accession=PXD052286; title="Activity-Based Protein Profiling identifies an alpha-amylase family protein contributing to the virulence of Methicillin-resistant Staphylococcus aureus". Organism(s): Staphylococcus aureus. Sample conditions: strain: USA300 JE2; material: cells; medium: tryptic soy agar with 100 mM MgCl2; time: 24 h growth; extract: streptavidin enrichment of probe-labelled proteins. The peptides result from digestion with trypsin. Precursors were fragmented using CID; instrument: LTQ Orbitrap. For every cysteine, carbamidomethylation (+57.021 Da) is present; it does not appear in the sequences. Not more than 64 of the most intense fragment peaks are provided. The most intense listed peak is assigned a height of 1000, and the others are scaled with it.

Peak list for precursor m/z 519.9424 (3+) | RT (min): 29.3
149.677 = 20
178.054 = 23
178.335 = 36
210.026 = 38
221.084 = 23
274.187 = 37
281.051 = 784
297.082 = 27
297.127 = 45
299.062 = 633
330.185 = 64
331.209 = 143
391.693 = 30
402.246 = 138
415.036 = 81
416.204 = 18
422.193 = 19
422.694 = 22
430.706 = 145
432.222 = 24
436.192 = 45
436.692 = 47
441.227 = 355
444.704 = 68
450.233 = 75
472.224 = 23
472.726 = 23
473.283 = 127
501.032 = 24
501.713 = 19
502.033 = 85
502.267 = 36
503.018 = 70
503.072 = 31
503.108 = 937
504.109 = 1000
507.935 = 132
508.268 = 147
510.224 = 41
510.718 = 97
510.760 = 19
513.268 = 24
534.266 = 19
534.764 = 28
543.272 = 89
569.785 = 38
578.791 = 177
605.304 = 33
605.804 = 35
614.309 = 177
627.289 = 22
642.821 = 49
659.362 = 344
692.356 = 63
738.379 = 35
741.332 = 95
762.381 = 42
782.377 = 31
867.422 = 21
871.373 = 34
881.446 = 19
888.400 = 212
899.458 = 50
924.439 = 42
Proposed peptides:
1) QQLNAGTSVWAAGVR (0.90)
Share of listed intensity explained: 13%
Cleavages seen: 6 of 14
Source protein: Type II NADH:quinone oxidoreductase (SAV0941, Q99VE0)
Taxon: Staphylococcus aureus
Observed mass: 1556.805 Da
Order not fixed by the main ion series: Q1-A5, G6-V9, V14-R15
Peak assignments: 274.19 y2, 330.19 y6++, 331.21 y3, 402.25 y4, 473.28 y5, 502.27 y10++, 659.36 y6, 782.38 b8-H2O, 881.45 b9-H2O, 899.46 b9